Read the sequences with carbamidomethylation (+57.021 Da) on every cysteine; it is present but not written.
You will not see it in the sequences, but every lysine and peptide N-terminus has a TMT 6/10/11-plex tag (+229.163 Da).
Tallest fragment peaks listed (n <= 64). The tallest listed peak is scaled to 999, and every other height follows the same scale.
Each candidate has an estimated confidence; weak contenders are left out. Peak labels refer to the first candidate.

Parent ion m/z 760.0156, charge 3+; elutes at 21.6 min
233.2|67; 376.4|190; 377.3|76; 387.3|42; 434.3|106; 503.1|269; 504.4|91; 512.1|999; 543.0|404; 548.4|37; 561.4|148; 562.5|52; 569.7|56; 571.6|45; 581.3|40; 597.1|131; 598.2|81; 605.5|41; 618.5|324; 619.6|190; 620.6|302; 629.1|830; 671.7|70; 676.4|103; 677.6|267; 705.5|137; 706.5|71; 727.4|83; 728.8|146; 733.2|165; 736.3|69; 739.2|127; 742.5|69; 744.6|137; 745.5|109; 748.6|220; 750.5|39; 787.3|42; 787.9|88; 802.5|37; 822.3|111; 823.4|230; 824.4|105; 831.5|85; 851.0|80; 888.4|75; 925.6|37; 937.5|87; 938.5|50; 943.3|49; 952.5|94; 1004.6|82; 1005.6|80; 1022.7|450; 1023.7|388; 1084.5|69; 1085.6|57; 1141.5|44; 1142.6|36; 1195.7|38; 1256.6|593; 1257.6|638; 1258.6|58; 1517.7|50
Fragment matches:
m/z 376.4: y1+
m/z 504.4: y2+
m/z 561.4: y3+
m/z 618.5: y4+
m/z 705.5: y5+
m/z 925.6: y7+
m/z 1022.7: y8+
m/z 512.1: y8++
m/z 569.7: y9++
m/z 671.7: y11++
m/z 728.8: y12++
m/z 823.4: b7+
m/z 937.5: b8+
m/z 1084.5: b9+
m/z 543.0: b9++
m/z 1141.5: b10+
m/z 571.6: b10++
m/z 1256.6: b11+
m/z 629.1: b11++
m/z 677.6: b12++
m/z 744.6: y6-H2O+
m/z 1004.6: y8-H2O+
m/z 706.5: y5+ isotope
m/z 824.4: b7+ isotope
m/z 938.5: b8+ isotope
m/z 1085.6: b9+ isotope
m/z 1142.6: b10+ isotope
Match: M[Dioxidation]GGGGAMNM[Oxidation]GDPYGSGGQK 0.65 / MGGGGAM[Dioxidation]NM[Oxidation]GDPYGSGGQK 0.20 / something unlisted 0.15
These differ only in where the modification sits.
Source protein: Splicing factor, proline- and glutamine-rich (SFPQ, P23246); Precursor neutral mass: 2277.025 Da

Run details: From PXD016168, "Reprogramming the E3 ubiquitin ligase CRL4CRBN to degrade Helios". The specimen is from Homo sapiens. Sample conditions: run type: fraction series; strain: Jurkat; material: cells; health: T-cell acute lymphoblastic leukemia cell line; time: 4 hours; tmt channels: vehicle (DMSO) x3, ALV1 1 µM, ALV2 1 µM; fraction: 13. The sample was digested using trypsin. The mass spectrometer used was Orbitrap Fusion Lumos, with CID as the fragmentation method. Fragments were measured at unit resolution, so match them within 0.5 m/z.